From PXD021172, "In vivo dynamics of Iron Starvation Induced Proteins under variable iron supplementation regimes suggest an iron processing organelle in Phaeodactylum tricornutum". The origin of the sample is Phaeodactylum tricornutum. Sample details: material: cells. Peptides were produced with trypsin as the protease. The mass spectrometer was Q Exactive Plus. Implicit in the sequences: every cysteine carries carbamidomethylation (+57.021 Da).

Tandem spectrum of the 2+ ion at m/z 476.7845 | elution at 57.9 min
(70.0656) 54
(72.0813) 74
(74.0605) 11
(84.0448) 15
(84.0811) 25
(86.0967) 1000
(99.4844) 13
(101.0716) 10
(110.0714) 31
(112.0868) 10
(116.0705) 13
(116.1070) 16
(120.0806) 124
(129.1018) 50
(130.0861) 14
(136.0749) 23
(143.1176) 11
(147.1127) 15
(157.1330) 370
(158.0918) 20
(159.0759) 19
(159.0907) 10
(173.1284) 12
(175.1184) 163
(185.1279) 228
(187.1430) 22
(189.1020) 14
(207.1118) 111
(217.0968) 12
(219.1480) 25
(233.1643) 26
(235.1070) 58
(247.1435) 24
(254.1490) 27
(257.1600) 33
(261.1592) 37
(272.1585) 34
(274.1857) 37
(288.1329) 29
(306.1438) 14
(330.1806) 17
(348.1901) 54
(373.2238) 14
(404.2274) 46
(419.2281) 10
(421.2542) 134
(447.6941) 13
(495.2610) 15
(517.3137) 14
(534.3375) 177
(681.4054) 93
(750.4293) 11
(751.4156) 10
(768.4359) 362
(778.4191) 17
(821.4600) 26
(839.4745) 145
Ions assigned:
72.0813 immonium V
86.0967 immonium L/I
112.0868 immonium R-NH3
120.0806 immonium F
157.1330 a_2
158.0918 y_1-NH3
159.0759 AS internal
175.1184 y_1
185.1279 b_2
207.1118 SF-CO internal
217.0968 SF-H2O internal
219.1480 FV-CO internal
233.1643 FL-CO internal
235.1070 SF internal
247.1435 FV internal
254.1490 b_3-H2O
257.1600 y_2-NH3
261.1592 FL internal
272.1585 b_3
274.1857 y_2
288.1329 ASF-H2O internal
306.1438 ASF internal
330.1806 SFL-H2O internal
348.1901 SFL internal
404.2274 y_3-NH3
419.2281 b_4
421.2542 y_3
495.2610 SFLF internal
517.3137 y_4-NH3
534.3375 y_4
681.4054 y_5
750.4293 y_6-H2O
751.4156 y_6-NH3
768.4359 y_6
821.4600 y_7-H2O
839.4745 y_7
Putative peptide: LASFLFVR
Posterior probability: 0.99
Elemental formula: C47H73N11O10; Calculated mass: 951.5542 Da; Share of listed intensity explained: 90%; Bond coverage: 7 of 7; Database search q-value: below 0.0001; Organism: Phaeodactylum tricornutum; Observed mass: 951.554 Da